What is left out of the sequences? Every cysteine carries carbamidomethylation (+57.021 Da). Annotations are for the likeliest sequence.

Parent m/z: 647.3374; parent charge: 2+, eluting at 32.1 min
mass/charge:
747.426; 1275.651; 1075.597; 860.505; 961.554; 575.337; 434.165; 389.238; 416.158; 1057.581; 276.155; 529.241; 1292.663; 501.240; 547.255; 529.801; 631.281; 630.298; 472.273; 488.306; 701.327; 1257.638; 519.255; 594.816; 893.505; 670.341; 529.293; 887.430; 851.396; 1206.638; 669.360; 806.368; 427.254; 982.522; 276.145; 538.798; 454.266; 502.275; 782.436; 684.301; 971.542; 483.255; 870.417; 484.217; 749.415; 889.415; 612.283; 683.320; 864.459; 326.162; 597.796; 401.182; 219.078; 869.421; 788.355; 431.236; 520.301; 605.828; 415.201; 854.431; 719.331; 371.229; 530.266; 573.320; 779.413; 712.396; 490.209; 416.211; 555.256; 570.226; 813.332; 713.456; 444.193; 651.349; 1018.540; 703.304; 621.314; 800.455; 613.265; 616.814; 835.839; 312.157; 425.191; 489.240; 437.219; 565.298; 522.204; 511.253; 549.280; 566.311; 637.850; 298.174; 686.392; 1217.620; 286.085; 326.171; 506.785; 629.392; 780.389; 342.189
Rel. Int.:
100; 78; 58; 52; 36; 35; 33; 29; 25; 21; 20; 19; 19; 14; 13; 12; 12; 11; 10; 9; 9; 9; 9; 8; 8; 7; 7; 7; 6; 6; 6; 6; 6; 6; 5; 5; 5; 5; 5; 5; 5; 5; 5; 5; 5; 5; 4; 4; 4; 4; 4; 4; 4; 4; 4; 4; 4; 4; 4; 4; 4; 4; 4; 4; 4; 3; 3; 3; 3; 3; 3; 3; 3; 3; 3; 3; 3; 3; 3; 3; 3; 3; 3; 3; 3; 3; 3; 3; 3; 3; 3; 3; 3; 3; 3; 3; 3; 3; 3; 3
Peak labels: 276.155 -> y2 | 389.238 -> y3 | 488.306 -> y4 | 575.337 -> y5 | 747.426 -> y7 | 860.505 -> y8 | 961.554 -> y9 | 1075.597 -> y10 | 1206.638 -> y11 | 219.078 -> b2 | 434.165 -> b4 | 547.255 -> b5 | 719.331 -> b7 | 806.368 -> b8 | 371.229 -> y3-H2O | 472.273 -> y9-H2O++ | 1057.581 -> y10-H2O | 529.293 -> y10-H2O++ | 594.816 -> y11-H2O++ | 416.158 -> b4-H2O | 529.241 -> b5-H2O | 701.327 -> b7-H2O | 788.355 -> b8-H2O | 887.430 -> b9-H2O | 565.298 -> b11-NH3++ | 519.255 -> a5
Assignment: SMNTLTASVIKE [99%]
Molecular formula: C54H96N14O20S; Precursor mass error: -3.4 ppm; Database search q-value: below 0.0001; Protein match: Multifunctional fatty acid oxidation complex subunit alpha FadJ (CCNA_00074, A0A0H3C4F3); Position in protein: 24-35; Species: Caulobacter vibrioides; Precursor neutral mass: 1292.660 Da; Cleavage: one end was not made by the enzyme

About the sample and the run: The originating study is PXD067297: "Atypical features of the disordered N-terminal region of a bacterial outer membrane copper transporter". Sample species: Caulobacter vibrioides NA1000. The sample: strain: NA1000; medium: PYE. Peptides were produced with trypsin as the protease. The mass spectrometer was timsTOF Pro.